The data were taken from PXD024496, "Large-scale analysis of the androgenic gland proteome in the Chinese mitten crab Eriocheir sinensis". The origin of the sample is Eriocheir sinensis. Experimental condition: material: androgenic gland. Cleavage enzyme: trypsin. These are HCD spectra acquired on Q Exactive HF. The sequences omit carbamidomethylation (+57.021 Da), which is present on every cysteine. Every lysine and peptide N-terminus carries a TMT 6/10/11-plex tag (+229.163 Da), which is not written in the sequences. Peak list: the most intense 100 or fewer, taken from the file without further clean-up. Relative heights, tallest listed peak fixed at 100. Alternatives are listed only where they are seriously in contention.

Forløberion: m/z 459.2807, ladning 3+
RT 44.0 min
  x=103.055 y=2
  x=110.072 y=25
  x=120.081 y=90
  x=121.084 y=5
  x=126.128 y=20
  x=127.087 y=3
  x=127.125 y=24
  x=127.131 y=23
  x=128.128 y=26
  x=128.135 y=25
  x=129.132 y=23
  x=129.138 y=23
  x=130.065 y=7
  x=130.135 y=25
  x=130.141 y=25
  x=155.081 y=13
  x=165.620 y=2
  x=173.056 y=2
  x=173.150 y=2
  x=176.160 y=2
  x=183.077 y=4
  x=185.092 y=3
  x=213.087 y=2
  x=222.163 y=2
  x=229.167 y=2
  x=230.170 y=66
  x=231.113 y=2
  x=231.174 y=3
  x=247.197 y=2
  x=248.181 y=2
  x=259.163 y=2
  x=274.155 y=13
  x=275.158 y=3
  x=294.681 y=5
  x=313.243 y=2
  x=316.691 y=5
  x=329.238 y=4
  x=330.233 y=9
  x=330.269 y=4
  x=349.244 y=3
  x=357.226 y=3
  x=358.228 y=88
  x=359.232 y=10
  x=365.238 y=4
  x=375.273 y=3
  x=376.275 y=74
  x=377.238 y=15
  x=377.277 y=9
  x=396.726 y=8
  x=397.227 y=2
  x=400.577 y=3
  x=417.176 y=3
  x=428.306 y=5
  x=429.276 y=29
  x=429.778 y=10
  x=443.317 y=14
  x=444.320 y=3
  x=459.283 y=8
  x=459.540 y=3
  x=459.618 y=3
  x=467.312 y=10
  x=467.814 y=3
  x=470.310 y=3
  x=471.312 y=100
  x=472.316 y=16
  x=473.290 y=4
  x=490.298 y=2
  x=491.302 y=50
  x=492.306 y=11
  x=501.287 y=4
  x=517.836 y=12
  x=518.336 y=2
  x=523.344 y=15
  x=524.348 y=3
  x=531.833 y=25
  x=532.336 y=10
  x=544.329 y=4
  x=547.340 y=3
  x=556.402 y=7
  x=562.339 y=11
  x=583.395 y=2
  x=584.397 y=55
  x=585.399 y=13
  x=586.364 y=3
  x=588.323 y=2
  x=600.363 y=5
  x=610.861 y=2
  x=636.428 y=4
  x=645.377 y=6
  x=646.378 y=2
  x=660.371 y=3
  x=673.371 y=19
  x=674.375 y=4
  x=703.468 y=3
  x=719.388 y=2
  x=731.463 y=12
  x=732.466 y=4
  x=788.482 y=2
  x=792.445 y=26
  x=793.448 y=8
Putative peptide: QLLMDIGK
Posterior probability: 65%
Neutral mass: 1374.820 Da
Annotation: 376.275 = y1+, 792.445 = y5+, 396.726 = y5++, 358.228 = b1+, 471.312 = b2+, 584.397 = b3+, 330.233 = a1+, 443.317 = a2+, 556.402 = a3+, 459.283 = precursor+++, 230.170 = intact tag, 126.128 = reporter, 127.125 = reporter, 127.131 = reporter, 128.128 = reporter, 128.135 = reporter, 129.132 = reporter, 129.138 = reporter, 130.135 = reporter, 130.141 = reporter, 231.174 = intact tag isotope, 359.232 = b1+ isotope, 377.277 = y1+ isotope, 397.227 = y5++ isotope, 444.320 = a2+ isotope, 459.618 = precursor+++ isotope, 472.316 = b2+ isotope, 585.399 = b3+ isotope, 793.448 = y5+ isotope